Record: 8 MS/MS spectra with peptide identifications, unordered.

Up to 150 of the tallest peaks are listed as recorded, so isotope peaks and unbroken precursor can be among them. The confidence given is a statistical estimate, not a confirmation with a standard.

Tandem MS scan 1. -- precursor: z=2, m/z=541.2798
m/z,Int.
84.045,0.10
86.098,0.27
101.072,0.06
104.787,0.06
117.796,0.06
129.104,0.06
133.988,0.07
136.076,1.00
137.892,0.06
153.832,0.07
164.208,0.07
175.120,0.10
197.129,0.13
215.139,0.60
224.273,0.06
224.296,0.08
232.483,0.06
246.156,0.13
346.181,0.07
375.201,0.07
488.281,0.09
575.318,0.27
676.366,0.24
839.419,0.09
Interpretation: ELYTSLEAR (confident)
Error: -0.1 ppm; Intensity explained: 74%; Measured neutral mass: 1080.545 Da
Peak labels:
Imm-E-H2O 84.045
Imm-L/I 86.098
Imm-Y 136.076
y1 175.120
a2 215.139
y2 246.156
y3 375.201
y4 488.281
y5 575.318
y6 676.366

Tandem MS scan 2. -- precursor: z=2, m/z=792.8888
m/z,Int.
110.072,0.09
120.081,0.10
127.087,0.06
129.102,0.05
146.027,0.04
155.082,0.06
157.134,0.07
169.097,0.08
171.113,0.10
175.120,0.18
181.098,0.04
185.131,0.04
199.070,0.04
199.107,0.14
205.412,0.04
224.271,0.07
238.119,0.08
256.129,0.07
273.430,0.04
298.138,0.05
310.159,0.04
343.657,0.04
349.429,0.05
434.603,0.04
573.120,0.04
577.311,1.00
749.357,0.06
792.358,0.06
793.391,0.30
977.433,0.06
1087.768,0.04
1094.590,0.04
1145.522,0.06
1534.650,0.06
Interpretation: LAPTGPANNGDPSFAR (fairly confident)
Error: -3.9 ppm; Intensity explained: 66%; Measured neutral mass: 1583.763 Da
Peak labels:
Imm-F 120.081
int(GP-CO) 127.087
int(GP) 155.082
a2 157.134
int(AP) 169.097
int(PT-CO) 171.113
y1 175.120
int(PT-H2O) 181.098
b2 185.131
int(PT) 199.107
int(PTG-H2O) 238.119
int(PTG) 256.129
y5 577.311
y7 749.357
y9 977.433
y11 1145.522

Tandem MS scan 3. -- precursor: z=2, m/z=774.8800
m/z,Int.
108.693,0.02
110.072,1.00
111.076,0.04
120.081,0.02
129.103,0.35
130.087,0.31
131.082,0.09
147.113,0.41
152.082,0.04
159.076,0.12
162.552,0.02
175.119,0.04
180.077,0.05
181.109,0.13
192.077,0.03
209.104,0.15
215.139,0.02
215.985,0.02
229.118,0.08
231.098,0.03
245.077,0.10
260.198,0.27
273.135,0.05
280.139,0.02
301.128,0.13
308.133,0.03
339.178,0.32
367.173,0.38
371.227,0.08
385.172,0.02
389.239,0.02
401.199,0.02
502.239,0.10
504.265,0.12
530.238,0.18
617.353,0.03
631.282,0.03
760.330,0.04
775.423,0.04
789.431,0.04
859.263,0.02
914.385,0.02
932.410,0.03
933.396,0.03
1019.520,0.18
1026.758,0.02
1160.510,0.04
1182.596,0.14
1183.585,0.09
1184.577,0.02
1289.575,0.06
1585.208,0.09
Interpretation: SAAHYTETAIDEIK (confident)
Error: -0.8 ppm; Intensity explained: 89%; Measured neutral mass: 1547.745 Da
Peak labels:
Imm-H 110.072
Imm-H M+1 111.076
y1-H2O 129.103
y1-NH3 130.087
a2 131.082
y1 147.113
b2 159.076
int(AH-CO) 181.109
int(AH) 209.104
int(ID) 229.118
int(TE) 231.098
int(DE) 245.077
y2 260.198
int(HY-CO) 273.135
int(AAH) 280.139
int(HY) 301.128
a4 339.178
b4 367.173
y3-H2O 371.227
y3 389.239
a5 502.239
y4 504.265
b5 530.238
y5 617.353
b6 631.282
b7 760.330
y7 789.431
b9-H2O 914.385
b9 932.410
y9 1019.520
b11 1160.510
y10 1182.596
b12 1289.575

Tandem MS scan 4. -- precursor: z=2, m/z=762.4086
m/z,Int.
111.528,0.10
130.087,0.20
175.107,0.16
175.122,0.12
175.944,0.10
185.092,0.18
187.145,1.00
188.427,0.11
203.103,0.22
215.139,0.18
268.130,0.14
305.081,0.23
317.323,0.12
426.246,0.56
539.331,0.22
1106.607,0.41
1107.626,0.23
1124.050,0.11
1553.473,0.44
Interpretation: TTTNPEDIILGPPR (fairly confident)
Error: +2.3 ppm; Intensity explained: 39%; Measured neutral mass: 1522.803 Da
Peak labels:
a2 175.107
y1 175.122
b2-H2O 185.092
b2 203.103
y4 426.246
y5 539.331
y10 1106.607

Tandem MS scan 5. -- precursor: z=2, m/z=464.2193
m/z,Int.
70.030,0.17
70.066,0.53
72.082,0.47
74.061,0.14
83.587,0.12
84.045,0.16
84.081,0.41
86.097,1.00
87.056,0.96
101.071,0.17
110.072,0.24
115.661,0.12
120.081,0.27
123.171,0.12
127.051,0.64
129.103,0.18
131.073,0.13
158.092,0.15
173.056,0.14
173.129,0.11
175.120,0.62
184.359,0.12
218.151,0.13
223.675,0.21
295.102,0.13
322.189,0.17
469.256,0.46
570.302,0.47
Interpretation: GDNATFFR (confident)
Error: -0.6 ppm; Intensity explained: 40%; Measured neutral mass: 926.424 Da
Peak labels:
Imm-T 74.061
Imm-N 87.056
Imm-F 120.081
y1-NH3 158.092
b2 173.056
y1 175.120
y2 322.189
y3 469.256
y4 570.302

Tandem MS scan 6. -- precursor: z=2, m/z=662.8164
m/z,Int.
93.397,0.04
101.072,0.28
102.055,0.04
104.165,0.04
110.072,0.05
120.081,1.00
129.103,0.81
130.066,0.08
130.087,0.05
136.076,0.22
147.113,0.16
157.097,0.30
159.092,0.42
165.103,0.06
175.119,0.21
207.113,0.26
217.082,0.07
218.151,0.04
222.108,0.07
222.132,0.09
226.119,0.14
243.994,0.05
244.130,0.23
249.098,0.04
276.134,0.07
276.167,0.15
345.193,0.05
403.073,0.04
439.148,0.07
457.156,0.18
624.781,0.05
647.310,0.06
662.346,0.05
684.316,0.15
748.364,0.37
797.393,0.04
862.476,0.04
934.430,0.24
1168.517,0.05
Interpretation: GVSFWTQNETR (confident)
Error: -1.9 ppm; Intensity explained: 68%; Measured neutral mass: 1323.618 Da
Peak labels:
Imm-Q 101.072
Imm-E 102.055
Imm-F 120.081
a2 129.103
b2 157.097
Imm-W 159.092
y1 175.119
b3-H2O 226.119
b3 244.130
y2 276.167
y5 647.310
y6 748.364
y7 934.430
y9 1168.517

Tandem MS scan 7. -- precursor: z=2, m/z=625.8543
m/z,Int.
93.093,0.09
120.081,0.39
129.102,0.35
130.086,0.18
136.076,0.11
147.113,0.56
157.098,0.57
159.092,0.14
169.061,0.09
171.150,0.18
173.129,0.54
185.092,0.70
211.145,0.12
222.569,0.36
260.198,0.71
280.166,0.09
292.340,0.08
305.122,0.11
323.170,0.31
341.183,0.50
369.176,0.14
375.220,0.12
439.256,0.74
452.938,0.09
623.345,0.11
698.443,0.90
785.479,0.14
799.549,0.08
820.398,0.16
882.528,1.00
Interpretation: [Gln->pyro-Glu]-QGSLPSPLLDIK (confident)
Error: +1.8 ppm; Intensity explained: 56%; Measured neutral mass: 1249.694 Da
Peak labels:
y1-H2O 129.102
y1-NH3 130.086
y1 147.113
b2 169.061
y2 260.198
a4 341.183
b4 369.176
y3 375.220
int(PLLD) 439.256
y6 698.443
y7 785.479
y8 882.528

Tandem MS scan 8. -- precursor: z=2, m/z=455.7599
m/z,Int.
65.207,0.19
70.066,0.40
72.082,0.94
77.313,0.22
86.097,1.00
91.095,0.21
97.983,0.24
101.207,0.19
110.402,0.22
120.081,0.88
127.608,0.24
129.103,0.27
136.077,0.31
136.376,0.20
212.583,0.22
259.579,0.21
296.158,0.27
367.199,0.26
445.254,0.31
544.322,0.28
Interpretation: [Gln->pyro-Glu]-QLAAVQAAR (fairly confident)
Error: +2.2 ppm; Intensity explained: 43%; Measured neutral mass: 909.505 Da
Peak labels:
Imm-V 72.082
Imm-L/I 86.097
b3 296.158
b4 367.199
y4 445.254
y5 544.322

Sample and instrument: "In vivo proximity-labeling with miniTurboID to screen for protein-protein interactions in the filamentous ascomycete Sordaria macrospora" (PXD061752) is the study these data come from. Species: Sordaria macrospora. The enzyme used for digestion was trypsin. Instrument of acquisition: Q Exactive HF. Fragment m/z values are singly charged equivalents where a charge could be assigned, and as recorded otherwise.